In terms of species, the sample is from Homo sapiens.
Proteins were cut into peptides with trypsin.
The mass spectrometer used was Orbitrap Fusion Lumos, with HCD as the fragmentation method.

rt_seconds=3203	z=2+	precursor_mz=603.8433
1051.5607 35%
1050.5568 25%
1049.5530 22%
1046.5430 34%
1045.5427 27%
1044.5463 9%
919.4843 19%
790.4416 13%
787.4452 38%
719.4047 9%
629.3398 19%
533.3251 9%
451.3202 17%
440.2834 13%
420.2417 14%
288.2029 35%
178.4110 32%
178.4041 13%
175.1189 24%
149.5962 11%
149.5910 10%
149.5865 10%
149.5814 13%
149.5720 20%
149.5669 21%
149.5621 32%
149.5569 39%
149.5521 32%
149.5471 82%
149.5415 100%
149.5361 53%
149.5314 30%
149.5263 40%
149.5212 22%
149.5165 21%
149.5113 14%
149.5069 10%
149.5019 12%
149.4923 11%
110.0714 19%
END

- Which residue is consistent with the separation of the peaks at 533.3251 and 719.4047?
  Gap of 186.0796 observed, consistent with residue mass 186.0793 for tryptophan (W).

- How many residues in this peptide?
  The peptide has 7 residues.

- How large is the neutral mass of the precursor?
  1205.672 Da = 2 × (m/z − 1.00728).

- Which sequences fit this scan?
  1) [TMTpro]-DIWAELR	98%

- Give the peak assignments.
  175.1189 y1; 288.2029 y2; 420.2417 b1; 533.3251 b2; 719.4047 b3; 787.4452 y6; 790.4416 b4; 919.4843 b5

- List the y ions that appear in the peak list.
  y1, y2 and y6.

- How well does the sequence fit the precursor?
  Against the calculated m/z of 603.8437, the error is -0.7 ppm.

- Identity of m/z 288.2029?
  The signal at m/z 288.2029 corresponds to y2, namely the last 2 residues (LR), charge 1+.

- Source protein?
  Carnitine O-palmitoyltransferase 2, mitochondrial (CPT2, P23786), residues 297 to 303.